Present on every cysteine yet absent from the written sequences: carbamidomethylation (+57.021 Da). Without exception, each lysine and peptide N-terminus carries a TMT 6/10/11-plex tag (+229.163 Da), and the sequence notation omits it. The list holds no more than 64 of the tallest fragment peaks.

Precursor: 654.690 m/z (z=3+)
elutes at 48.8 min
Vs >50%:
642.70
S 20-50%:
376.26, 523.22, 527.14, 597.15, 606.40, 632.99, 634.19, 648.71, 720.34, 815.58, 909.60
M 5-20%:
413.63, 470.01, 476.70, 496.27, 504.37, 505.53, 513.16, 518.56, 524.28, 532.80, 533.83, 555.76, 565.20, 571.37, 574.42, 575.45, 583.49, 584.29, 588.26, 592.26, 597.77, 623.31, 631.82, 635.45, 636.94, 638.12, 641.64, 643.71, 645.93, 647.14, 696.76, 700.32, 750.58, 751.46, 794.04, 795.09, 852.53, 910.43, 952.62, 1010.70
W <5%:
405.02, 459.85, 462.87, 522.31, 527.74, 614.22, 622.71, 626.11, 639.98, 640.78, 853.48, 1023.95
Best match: LLDEDHTGTVEFK (almost certain, 99%)
Calculated monoisotopic mass: 1961.0512 Da | Share of listed intensity explained: 45% | Protein match: Cornulin (CRNN, Q9UBG3) | Protein positions: 60-72 | Residues whose order the peaks leave open: L1-D3, V10-E11
What each peak is:
ion	m/z
y_1	376.26
b_6++	476.70
y_2	523.22
y_2 isotope	524.28
b_7++	527.14
b_3	571.37
y_8++	574.42
b_9++	606.40
y_9++	631.82
b_10-H2O++	647.14
precursor-H2O+++	648.71
b_4	700.32
b_11++	720.34
y_4	751.46
b_12++	794.04
b_5	815.58
y_5	852.53
y_5 isotope	853.48
y_6	909.60
y_6 isotope	910.43
b_6	952.62
y_7	1010.70

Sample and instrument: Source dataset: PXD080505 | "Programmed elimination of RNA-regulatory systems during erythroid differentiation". Organisms in this study: Homo sapiens and Mus musculus. Sample details: material: sorted blood reticulocytes; method: TMT multiplexed, SPS-MS3 with FAIMS; fraction: BPRP fraction 01. Digestion was done with trypsin. How were the ions fragmented? By CID. The fragment scans are low resolution (about ±0.5 m/z).